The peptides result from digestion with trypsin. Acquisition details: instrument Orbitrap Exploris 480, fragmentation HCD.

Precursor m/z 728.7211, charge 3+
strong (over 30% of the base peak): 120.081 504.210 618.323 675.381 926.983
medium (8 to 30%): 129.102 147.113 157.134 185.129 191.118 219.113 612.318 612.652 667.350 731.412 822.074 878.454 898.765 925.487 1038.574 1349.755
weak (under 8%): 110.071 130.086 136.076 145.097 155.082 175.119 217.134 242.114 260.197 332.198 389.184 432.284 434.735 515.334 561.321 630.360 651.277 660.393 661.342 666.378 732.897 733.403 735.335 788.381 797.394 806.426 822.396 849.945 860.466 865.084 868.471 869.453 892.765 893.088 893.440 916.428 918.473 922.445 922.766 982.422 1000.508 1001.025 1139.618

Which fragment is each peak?
175.119 y1, 515.334 y4, 630.360 y5, 731.412 y6, 868.471 y7, 434.735 y7^2, 925.487 y8, 1038.574 y9, 1139.618 y10, 1349.755 y12, 675.381 y12^2, 732.897 y13^2, 806.426 y14^2, 849.945 y15^2, 878.454 y16^2, 926.983 y17^2, 618.323 y17^3, 1000.508 y18^2, 667.350 y18^3, 185.129 b2, 332.198 b3, 666.378 y12-H2O^2, 869.453 y16-H2O^2, 918.473 y17-NH3^2, 157.134 a2, 155.082 internal-PG, 242.114 internal-PGS, 389.184 internal-FPGS, 504.210 internal-PGSFD, 110.071 H immonium, 120.081 F immonium, 733.403 y13^2 13C

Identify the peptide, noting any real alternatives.
AIFPGSFDPLTLGHTDIINR
Probability correct: 0.99
Not ruled out: none